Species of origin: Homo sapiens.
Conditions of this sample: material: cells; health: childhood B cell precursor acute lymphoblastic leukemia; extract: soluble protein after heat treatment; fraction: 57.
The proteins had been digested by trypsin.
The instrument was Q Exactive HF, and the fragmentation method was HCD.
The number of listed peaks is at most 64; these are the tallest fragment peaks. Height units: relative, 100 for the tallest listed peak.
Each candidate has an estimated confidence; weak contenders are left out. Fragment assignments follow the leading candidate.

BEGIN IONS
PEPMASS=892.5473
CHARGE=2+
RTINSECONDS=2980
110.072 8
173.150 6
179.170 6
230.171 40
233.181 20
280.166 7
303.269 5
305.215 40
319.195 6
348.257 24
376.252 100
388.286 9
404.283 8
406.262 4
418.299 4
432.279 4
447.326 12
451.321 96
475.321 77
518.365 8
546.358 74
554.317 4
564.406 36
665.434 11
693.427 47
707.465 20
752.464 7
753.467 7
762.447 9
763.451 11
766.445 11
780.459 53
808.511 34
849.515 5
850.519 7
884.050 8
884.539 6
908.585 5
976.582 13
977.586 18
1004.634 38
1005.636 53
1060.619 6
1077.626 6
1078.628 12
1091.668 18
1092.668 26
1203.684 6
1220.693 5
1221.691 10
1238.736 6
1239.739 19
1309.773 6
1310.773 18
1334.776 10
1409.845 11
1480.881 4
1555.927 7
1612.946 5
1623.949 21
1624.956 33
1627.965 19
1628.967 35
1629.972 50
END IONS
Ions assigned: 451.321 is y1 | 564.406 is y2 | 707.465 is y3 | 808.511 is y4 | 1004.634 is y6 | 1091.668 is y7 | 1238.736 is y8 | 1309.773 is y9 | 376.252 is b1 | 475.321 is b2 | 546.358 is b3 | 693.427 is b4 | 780.459 is b5 | 976.582 is b7 | 1077.626 is b8 | 1220.693 is b9 | 762.447 is b5-H2O | 348.257 is a1 | 447.326 is a2 | 518.365 is a3 | 665.434 is a4 | 752.464 is a5 | 554.317 is PVTE[+14.0157]L internal | 305.215 is intact tag
ID: [+304.2071]-AVAFSPVTE[+14.0157]LK[+304.2071]
Est. probability: 0.90
Modifications: a TMTpro tag on the N-terminus, methylation on E9 and a TMTpro tag on K11
Elemental formula: C71[13C]14H140N14[15N]4O22
Theoretical neutral mass: 1783.0741 Da
Matched intensity: 58%
Bond coverage: 9 of 10
Protein match: ATP-dependent 6-phosphofructokinase, liver type (PFKL, P17858)
Species: Homo sapiens
Neutral mass: 1783.080 Da
Order taken from the database: P6-V7